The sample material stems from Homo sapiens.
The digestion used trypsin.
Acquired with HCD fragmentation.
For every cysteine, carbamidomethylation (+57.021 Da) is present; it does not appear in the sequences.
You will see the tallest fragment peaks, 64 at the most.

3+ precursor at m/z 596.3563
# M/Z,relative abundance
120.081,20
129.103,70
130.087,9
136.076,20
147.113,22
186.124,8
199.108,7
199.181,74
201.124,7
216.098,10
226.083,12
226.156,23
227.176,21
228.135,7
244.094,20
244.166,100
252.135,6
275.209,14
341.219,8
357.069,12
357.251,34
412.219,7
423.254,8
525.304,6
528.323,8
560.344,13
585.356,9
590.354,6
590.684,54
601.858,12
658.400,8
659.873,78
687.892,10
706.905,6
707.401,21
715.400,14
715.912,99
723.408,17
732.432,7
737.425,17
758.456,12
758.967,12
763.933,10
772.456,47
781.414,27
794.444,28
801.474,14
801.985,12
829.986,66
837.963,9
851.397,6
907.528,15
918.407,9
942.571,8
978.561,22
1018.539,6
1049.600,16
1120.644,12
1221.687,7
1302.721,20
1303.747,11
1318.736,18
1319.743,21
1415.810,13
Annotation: 147.113 -> y1 +K, 244.166 -> y2 +P, 357.251 -> y3 +L, 585.356 -> y5 +LD, 732.432 -> y6 +F, 942.571 -> y8 +PL, 687.892 -> y11(2+) +FRE, 737.425 -> y12(2+) +V, 801.474 -> y13(2+) +K, 829.986 -> y14(2+) +G, 186.124 -> b2 +KG, 423.254 -> b7(2+), 528.323 -> b9(2+) +PL, 601.858 -> b10(2+) +F, 658.400 -> b11(2+) +L, 715.912 -> b12(2+) +D, 772.456 -> b13(2+) +L, 129.103 -> y1-H2O, 130.087 -> y1-NH3, 226.156 -> y2-H2O, 715.400 -> y6-NH3, 706.905 -> b12-H2O(2+), 707.401 -> b12-NH3(2+), 763.933 -> b13-NH3(2+), 590.354 -> precursor-H2O(3+), 590.684 -> precursor-NH3(3+), 120.081 -> immonium F
Proposed sequence: KGKVFREPLFLDLPK (confidence 0.99)
Modifications: none; Elemental formula: C86H139N21O20; Calculated mass: 1786.0505 Da; Precursor mass error: -1.9 ppm; Explained intensity: 54%; Bond coverage: 11 of 14; Protein's organism: Homo sapiens; Residues the ladder does not order: F5-E7, P8-L9